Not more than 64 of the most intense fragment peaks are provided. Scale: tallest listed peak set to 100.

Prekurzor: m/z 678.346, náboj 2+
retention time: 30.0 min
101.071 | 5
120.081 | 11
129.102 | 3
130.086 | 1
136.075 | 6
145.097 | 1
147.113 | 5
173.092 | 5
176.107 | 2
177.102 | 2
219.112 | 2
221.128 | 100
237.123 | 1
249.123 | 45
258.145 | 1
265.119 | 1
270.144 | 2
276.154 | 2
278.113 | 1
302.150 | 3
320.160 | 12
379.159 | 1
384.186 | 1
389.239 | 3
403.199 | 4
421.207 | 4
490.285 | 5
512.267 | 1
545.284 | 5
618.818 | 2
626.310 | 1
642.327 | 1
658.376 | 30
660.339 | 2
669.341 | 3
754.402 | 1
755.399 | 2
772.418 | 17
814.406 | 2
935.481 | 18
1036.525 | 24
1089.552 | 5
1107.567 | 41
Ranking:
- TFATYNPATLEK (99%)
Modifications: none
Formula: C62H94N14O20
Intensity explained: 95%
Cleavages seen: 9 of 11
Protein match: Aldehyde dehydrogenase domain-containing protein (NEZAVI_LOCUS10015, A0A9P0HFF3)
Species: Nezara viridula
Stretches of unproven order: T1-F2, P7-A8
Annotation: immonium F at 120.081 | y1-H2O at 129.102 | y1-NH3 at 130.086 | immonium Y at 136.075 | internal AT-CO at 145.097 | y1 at 147.113 | internal AT at 173.092 | internal FA at 219.112 | a2 at 221.128 | internal TY-CO at 237.123 | b2 at 249.123 | y2-H2O at 258.145 | internal TY at 265.119 | internal PAT at 270.144 | y2 at 276.154 | internal YN at 278.113 | b3-H2O at 302.150 | b3 at 320.160 | internal TYN at 379.159 | internal NPAT at 384.186 | y3 at 389.239 | b4-H2O at 403.199 | b4 at 421.207 | y4 at 490.285 | internal PATLE at 512.267 | y10-H2O++ at 545.284 | y11-H2O++ at 618.818 | y6 at 658.376 | parent-H2O++ at 669.341 | y7-H2O at 754.402 | y7 at 772.418 | y8 at 935.481 | y9 at 1036.525 | y10-H2O at 1089.552 | y10 at 1107.567

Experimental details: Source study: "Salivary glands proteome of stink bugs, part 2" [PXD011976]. Species of origin: Nezara viridula. Conditions of this sample: material: salivary glands; sex and stage: mature female; extract: soluble protein extract, trypsin digest. Enzyme: trypsin. Mass spectrometer used: Q Exactive Plus.